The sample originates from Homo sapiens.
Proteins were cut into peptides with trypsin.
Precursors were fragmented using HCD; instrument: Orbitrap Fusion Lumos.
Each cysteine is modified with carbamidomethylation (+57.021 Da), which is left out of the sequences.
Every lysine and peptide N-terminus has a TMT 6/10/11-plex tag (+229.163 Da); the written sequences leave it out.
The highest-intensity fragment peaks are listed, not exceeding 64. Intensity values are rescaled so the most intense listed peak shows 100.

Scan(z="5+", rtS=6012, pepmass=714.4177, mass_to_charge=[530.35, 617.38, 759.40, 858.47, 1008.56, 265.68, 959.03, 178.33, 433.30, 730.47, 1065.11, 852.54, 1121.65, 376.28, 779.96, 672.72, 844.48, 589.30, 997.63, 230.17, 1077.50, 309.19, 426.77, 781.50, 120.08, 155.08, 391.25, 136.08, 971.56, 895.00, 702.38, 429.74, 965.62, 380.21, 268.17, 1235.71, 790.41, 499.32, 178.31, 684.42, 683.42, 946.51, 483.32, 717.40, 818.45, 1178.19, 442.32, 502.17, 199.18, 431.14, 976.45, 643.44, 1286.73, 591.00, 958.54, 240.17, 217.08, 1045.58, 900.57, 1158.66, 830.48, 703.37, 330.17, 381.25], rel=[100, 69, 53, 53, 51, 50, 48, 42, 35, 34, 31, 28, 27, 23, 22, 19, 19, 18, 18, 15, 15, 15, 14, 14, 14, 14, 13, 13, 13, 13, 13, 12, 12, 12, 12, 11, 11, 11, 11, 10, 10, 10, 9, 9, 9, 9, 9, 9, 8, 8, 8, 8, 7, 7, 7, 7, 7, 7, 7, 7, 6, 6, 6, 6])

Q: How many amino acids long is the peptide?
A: 27 residues long.

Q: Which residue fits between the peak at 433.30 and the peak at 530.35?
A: A difference of 97.05 is observed; it matches proline (P), residue mass 97.05.

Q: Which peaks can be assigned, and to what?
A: y1 (376.28); y2 (433.30); y3 (530.35); y3++ (265.68); y4 (617.38); y4++ (309.19); y5 (730.47); y7 (900.57); y8 (997.63); y8++ (499.32); b3 (589.30); b4 (702.38); b5 (759.40); b6 (858.47); b7 (971.56); b10++ (779.96); b11++ (844.48); b12++ (895.00); b13++ (959.03); b14++ (1008.56); b15++ (1065.11); b16++ (1121.65); b17++ (1178.19); b18++ (1235.71); internal PG (155.08); internal DT (217.08); internal PGI (268.17); internal LDT (330.17); internal PGII (381.25); internal TEKE (717.40); tag ion (230.17)

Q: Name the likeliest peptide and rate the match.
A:
* CQALGVITEKETQVILLDTPGIISPGK (prob. 0.99)